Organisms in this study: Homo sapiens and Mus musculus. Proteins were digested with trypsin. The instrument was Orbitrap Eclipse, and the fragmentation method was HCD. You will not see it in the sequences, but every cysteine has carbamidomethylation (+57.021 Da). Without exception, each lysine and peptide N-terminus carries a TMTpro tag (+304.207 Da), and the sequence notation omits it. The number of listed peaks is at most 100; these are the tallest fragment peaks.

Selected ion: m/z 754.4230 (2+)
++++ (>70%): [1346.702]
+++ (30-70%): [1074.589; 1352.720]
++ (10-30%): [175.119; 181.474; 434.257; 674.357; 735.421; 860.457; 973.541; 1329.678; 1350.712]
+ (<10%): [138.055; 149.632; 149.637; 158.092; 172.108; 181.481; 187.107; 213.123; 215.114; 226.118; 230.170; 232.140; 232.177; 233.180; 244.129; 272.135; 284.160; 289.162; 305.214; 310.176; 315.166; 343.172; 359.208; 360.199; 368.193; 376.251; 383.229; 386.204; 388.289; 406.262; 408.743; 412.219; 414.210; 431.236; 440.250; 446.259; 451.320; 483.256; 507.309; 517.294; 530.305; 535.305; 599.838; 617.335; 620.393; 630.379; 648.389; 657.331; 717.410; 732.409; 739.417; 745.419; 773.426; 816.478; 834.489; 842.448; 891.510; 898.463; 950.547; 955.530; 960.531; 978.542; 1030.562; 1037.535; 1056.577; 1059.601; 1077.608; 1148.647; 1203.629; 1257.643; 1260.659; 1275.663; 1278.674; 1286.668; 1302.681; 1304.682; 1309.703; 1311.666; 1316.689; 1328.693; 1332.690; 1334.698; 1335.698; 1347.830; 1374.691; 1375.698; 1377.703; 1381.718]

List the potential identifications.
ETLSVGSVAAGGR
Confidence: 99%
Other possibilities: n/a

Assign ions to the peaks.
y1 +R = 175.12; y2 +G = 232.14; y3 +G = 289.16; y4 +A = 360.20; y5 +A = 431.24; y6 +V = 530.31; y7 +S = 617.34; y8 +G = 674.36; y9 +V = 773.43; y10 +S = 860.46; y11 +L = 973.54; y12 +T = 1074.59; b1 +E = 434.26; b2 +T = 535.31; b3 +L = 648.39; b4 +S = 735.42; b5 +V = 834.49; b6 +G = 891.51; b7 +S = 978.54; b8 +V = 1077.61; b9 +A = 1148.65; y1-NH3 = 158.09; y2-NH3 = 215.11; y3-NH3 = 272.14; y4-NH3 = 343.17; y5-NH3 = 414.21; y8-NH3 = 657.33; y10-H2O = 842.45; y11-H2O = 955.53; y12-H2O = 1056.58; b2-H2O = 517.29; b3-H2O = 630.38; b4-H2O = 717.41; b5-H2O = 816.48; b7-H2O = 960.53; b8-H2O = 1059.60; a1 = 406.26; a2 = 507.31; a3 = 620.39; a7 = 950.55; p-H2O^2 = 745.42; SV internal = 187.11; SVG-H2O internal = 226.12; SVG internal = 244.13; GSVA internal = 315.17; cleaved tag = 305.21

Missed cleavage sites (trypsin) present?
There are none.